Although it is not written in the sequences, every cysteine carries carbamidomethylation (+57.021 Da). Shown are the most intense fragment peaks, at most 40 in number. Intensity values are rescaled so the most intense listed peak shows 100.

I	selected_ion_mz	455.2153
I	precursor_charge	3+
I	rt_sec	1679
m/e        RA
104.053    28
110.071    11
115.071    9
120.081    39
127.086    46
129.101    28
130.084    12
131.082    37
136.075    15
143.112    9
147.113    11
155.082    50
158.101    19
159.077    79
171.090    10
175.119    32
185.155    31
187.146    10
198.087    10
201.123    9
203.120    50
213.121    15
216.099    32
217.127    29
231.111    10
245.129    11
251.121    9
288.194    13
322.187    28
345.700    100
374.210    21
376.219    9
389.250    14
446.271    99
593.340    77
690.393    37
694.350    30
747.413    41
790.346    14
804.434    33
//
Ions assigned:
175.119,y1
322.187,y2
790.346,y6
203.120,a2
104.053,imm. M
110.071,imm. H
120.081,imm. F
Rank 1: MVETLSEHDFR
Certainty: 0.90
PTMs: none
Chemical formula: C58H90N16O20S
Explained intensity: 17%
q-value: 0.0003

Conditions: Organism: Musa AAB Group. Fruit pulp proteomes of two plantain banana cultivars were followed from bunch emergence to maturity to study starch and sugar synthesis and breakdown. Five plants per cultivar were sampled repeatedly, one fruit per plant, at successive weeks after bunch emergence (6 to 12 weeks analysed by proteomics), combined with metabolite quantification and flux modelling. Experimental condition: material: fruit pulp; extract: phenol extraction, ammonium acetate precipitation, tryptic digest. The digest was prepared with trypsin. Which instrument? Q Exactive.